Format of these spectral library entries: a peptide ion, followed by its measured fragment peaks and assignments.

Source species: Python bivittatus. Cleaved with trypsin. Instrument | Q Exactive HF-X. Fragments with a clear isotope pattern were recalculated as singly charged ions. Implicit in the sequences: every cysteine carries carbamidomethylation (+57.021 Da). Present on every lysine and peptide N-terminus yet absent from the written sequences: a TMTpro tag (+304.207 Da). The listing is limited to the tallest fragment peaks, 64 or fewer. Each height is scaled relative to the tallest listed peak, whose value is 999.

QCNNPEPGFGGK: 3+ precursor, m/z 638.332
110.072 45
120.081 183 Imm-F
155.081 321 internal PG
173.092 40
175.119 44
177.102 48 internal GF-CO
195.076 28
199.108 131 internal PE-CO
205.097 28 internal GF
227.102 240 internal PE
230.170 80
233.180 49
274.155 54
284.124 71 internal EPG
288.203 27
302.150 83 internal PGF
305.214 128 tag ion
307.092 54
323.225 72
353.685 44
359.171 29 internal PGFG
372.097 62
379.682 29
388.288 49
404.281 104
433.273 317 b1
451.320 184 y1
508.342 189 y2
538.378 31
545.304 28
565.309 31 a2
565.363 519 y3
588.379 56
590.362 46
593.304 103 b2
679.351 33 a3
685.432 42
686.435 50
706.366 30
707.346 185 b3
712.431 189 y4
724.373 46
769.453 250 y5
774.468 54
776.367 110
787.336 27
793.395 99 a4
804.363 243 b4-NH3
821.390 788 b4
848.495 43
866.506 999 y6
873.421 29
893.448 58
918.442 76 b5
992.515 45
1002.463 58
1013.432 39
1019.490 71 a6
1030.458 103 b6-NH3
1047.485 202 b6
1114.652 38
1118.667 51
1120.672 42
1912.175 123
ID confidence: 99%

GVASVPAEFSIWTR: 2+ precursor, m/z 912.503
159.092 13 Imm-W
175.119 50 y1
230.170 34
233.180 14
259.140 10 y2-NH3
298.140 27 internal PAE
305.214 22 tag ion
362.236 63 b1
433.310 35 a2
445.219 14 y3-NH3
461.304 74 b2
462.246 18 y3
514.230 14
532.240 12 internal PAEFS
532.343 53 b3
601.363 24 b4-H2O
619.373 100 b4
627.314 12
662.362 11 y5
690.447 31 a5
700.432 48 b5-H2O
718.442 137 b5
809.431 30 y6
810.434 37
1015.575 32 b8
1089.540 17 y9-NH3
1107.566 232
1206.635 39
1231.667 12 b10-H2O
1249.677 20 b10
1293.666 67
1364.704 85
1463.771 31
1520.793 27
1592.828 25
1595.836 38
1646.843 33
1650.856 71
1663.863 365
1668.878 660
1696.873 55
1806.989 30
1824.999 999
ID confidence: 99%

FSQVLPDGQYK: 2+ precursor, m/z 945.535
110.072 26
173.150 20
175.119 17
179.170 24
216.098 17 internal SQ
230.170 166
232.177 50
233.180 100
305.214 162 tag ion
315.166 21 internal SQV
323.225 56
388.287 44
398.167 24 internal PDGQ
404.283 30
424.288 111 a1
451.320 328 y1
452.283 261 b1
511.322 17 a2
539.315 130 b2
548.374 46
614.383 196 y2
639.379 56 a3
649.363 67 b3-H2O
667.374 426 b3
738.447 153 a4
742.442 30 y3
765.443 18
766.442 653 b4
779.371 23
782.380 22
782.443 23 y4-NH3
799.463 434 y4
850.407 20
851.407 69
851.532 67 a5
854.417 36
856.425 37
878.522 21
879.526 691 b5
914.490 54 y5
936.530 35 prec-H2O(2+)
993.533 39 y6-H2O
994.521 40 y6-NH3
1011.543 999 y6
1091.606 208 b7
1106.613 20 y7-H2O
1124.627 295 y7
1148.630 19 b8
1223.696 75 y8
1276.685 64 b9
1308.754 42
1438.788 54 y10
1439.759 36 b10
1462.873 141
1585.857 44
1657.884 24
1660.901 39
1711.902 50
1715.916 74
1728.925 397
1732.938 391
1854.037 52
1873.038 64
1890.061 909 prec
ID confidence: 99%

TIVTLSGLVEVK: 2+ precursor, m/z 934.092
110.072 60
120.081 20
230.170 149
232.177 30
233.180 76
305.214 111 tag ion
323.224 51
362.235 20
378.267 20 a1
388.251 17
388.289 45
406.262 213 b1
451.319 425 y1
491.350 40 a2
501.335 33 b2-H2O
519.346 234 b2
550.388 205 y2
564.403 22
590.419 40 a3
618.414 302 b3
661.420 30 y3-H2O
675.434 18
679.430 208 y3
701.451 49 b4-H2O
719.462 182 b4
731.464 17 y11(2+)
778.499 127 y4
804.550 18 a5
813.528 34
814.536 78 b5-H2O
832.546 140 b5
891.583 55 y5
901.565 29 b6-H2O
919.578 105 b6
944.571 36
948.604 138 y6
958.588 73 b7-H2O
976.599 109 b7
1020.632 26
1035.636 192 y7
1061.688 35 a8
1081.631 47
1089.684 167 b8
1091.706 15
1119.699 38
1148.720 82 y8
1188.753 125 b9
1228.699 27
1232.789 22
1249.768 137 y9
1299.738 30
1317.795 133 b10
1348.837 69 y10
1416.865 68 b11
1461.919 40 y11
1562.967 35
1634.996 17
1638.013 28
1689.023 24
1706.038 205
1711.054 381
1849.166 67
1867.043 61
1867.174 999 prec
ID confidence: 99%